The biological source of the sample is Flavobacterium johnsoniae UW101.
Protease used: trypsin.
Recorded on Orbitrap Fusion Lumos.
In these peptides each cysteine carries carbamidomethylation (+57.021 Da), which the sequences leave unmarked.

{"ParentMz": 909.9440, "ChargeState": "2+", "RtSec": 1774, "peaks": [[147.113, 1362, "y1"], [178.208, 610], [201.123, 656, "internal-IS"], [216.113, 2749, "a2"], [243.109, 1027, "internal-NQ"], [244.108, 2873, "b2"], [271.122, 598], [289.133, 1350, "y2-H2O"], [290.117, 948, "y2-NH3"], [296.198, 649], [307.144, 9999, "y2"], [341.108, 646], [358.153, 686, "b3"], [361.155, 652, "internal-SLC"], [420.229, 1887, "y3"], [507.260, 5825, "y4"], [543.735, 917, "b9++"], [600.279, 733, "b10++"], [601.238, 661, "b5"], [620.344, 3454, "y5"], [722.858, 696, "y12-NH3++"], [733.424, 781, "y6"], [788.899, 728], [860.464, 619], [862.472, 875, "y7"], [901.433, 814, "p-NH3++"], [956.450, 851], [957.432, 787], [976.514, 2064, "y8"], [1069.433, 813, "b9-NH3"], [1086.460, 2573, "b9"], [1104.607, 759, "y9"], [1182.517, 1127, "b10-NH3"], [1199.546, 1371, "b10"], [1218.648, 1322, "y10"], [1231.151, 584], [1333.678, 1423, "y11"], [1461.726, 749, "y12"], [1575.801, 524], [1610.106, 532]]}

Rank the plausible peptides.
GWNQDNKNEIISLCK (99%)

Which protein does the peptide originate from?
Tetratricopeptide TPR_2 repeat protein (Fjoh_2787, A5FG56), residues 191 to 205.

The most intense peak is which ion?
m/z 307.144 is labelled y2, which refers to the last 2 residues (CK), charge 1+.

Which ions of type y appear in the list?
y1, y2, y3, y4, y5, y6, y7, y8, y9, y10, y11 and y12.

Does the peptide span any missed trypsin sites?
Yes: after K7 (1 in all).